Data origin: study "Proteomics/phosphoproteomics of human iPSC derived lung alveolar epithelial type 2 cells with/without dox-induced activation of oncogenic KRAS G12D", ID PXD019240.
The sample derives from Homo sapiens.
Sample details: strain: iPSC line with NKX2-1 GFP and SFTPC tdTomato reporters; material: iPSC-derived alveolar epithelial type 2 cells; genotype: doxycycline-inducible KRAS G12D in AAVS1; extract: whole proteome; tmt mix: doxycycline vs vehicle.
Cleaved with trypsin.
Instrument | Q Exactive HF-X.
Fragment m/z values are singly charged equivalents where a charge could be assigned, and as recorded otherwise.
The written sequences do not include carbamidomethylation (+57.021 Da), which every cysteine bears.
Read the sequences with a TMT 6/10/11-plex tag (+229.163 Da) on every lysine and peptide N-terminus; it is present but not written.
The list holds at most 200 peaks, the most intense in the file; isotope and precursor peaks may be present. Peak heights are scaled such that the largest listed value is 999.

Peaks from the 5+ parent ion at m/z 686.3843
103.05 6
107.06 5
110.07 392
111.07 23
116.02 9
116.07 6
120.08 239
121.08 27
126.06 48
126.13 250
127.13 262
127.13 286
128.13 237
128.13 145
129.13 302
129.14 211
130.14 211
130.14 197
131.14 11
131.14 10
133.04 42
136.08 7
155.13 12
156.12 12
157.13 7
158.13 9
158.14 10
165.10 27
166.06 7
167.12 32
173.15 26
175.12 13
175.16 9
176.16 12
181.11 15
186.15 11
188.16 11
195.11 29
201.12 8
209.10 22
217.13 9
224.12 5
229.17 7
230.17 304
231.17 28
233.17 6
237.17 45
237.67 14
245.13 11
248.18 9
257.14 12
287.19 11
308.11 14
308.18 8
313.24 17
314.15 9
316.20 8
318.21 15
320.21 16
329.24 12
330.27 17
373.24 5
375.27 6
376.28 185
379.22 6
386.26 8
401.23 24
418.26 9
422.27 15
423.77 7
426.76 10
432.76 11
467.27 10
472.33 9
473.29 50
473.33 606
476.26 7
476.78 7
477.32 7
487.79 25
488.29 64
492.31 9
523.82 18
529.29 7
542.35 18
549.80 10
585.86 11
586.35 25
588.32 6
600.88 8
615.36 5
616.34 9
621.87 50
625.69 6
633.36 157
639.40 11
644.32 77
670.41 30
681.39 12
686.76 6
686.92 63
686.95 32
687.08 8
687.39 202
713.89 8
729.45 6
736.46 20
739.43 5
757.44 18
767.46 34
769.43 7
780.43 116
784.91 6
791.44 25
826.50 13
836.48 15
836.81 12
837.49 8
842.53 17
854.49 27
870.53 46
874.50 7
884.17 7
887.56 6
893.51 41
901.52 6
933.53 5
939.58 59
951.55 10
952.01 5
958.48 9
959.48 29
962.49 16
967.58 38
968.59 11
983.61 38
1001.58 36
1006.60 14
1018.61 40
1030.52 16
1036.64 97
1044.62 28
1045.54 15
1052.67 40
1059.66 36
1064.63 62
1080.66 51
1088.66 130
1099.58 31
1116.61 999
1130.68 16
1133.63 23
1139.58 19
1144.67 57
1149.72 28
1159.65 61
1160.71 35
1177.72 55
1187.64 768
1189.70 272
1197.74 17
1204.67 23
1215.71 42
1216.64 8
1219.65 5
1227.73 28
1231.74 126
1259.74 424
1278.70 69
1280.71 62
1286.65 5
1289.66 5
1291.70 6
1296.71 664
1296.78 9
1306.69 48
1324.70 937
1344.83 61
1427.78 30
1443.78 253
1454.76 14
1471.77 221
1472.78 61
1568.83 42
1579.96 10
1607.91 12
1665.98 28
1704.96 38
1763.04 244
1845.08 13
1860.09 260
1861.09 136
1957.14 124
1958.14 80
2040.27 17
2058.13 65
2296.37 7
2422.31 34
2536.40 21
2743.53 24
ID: GNQDKDAHFPPPSKQSLLFCPK
Confidence in the match: 99%
Calculated monoisotopic mass: 3426.8894 Da
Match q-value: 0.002
Protein: OCIA domain-containing protein 2 (OCIAD2, Q56VL3)
Position in protein: 8-29
Protein's organism: Homo sapiens
Measured neutral mass: 3426.885 Da
Order not fixed by the main ion series: S13-S16
What each peak is: y1 376.28, y2 473.33, y2²⁺ 237.17, y3 633.36, y4 780.43, y5 893.51, y6 1006.60, y10 1665.98, y11 1763.04, y12 1860.09, y13 1957.14, b1 287.19, b2 401.23, b3 529.29, b4 644.32, b5 1001.58, b6 1116.61, b7 1187.64, b8 1324.70, b9 1471.77, b10 1568.83, b10²⁺ 784.91, b12³⁺ 588.32, b16 2422.31, y3-NH3 616.34, y8-NH3 1204.67, b6-NH3 1099.58, b6-H2O²⁺ 549.80, b8-H2O 1306.69, a2 373.24, a7 1159.65, a8 1296.71, a9 1443.78, int PP-CO 167.12, int AH-CO 181.11, int PP 195.11, int SL 201.12, int AH 209.10, int FP-CO 217.13, int FP 245.13, int FC 308.11, int DK 473.29, int PSK 542.35, int PPSK 639.40, int PSKQ 670.41, int KDAH 681.39, int PPPSK 736.46, int PSKQS 757.44, int PPSKQ 767.46, int PPSKQS 854.49, int PSKQSL 870.53, immonium H 110.07, immonium F 120.08, immonium C(cam) 133.04, cleaved tag 230.17, reporter ion 126.13, reporter ion 127.13, reporter ion 127.13, reporter ion 128.13, reporter ion 128.13, reporter ion 129.13, reporter ion 129.14, reporter ion 130.14, reporter ion 130.14, reporter ion 131.14, reporter ion 131.14, immonium H isotope 111.07, immonium F isotope 121.08, cleaved tag isotope 231.17, y2²⁺ isotope 237.67, b9 isotope 1472.78, y12 isotope 1861.09, y13 isotope 1958.14